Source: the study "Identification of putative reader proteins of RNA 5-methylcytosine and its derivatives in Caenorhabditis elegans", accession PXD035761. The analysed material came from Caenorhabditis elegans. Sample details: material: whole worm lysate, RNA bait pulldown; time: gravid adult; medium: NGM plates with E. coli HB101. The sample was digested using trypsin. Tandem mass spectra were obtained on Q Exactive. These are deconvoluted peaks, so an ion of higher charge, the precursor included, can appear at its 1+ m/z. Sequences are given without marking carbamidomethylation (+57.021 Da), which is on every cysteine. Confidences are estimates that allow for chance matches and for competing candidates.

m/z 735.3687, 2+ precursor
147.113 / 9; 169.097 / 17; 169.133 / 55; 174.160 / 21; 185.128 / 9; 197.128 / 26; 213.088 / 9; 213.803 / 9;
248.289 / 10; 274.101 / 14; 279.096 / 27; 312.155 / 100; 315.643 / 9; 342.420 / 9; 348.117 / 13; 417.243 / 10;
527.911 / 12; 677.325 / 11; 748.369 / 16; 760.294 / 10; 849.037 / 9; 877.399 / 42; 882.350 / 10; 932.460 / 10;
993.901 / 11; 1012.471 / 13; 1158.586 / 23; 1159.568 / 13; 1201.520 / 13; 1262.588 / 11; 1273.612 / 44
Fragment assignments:
147.113	y1
169.097	internal PA
169.133	a2
185.128	internal AI
197.128	b2
213.088	internal DP
312.155	b3
417.243	y4
677.325	y6
748.369	y7
877.399	y8
1158.586	y11
1273.612	y12
Interpretation: PVDPAIEAEMQAAK (confidence 0.99)
PTMs: none
Chemical formula: C63H104N16O22S
Calculated mass: 1468.7232 Da
Intensity explained: 62%
Backbone bonds with an ion: 7 of 13
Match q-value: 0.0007
Source protein: WW domain-containing protein (tcer-1, Q95PX7)
Residues: 451-464
Precursor neutral mass: 1468.723 Da
Residues the ladder does not order: P1-V2, P4-I6, E9-M10, Q11-A13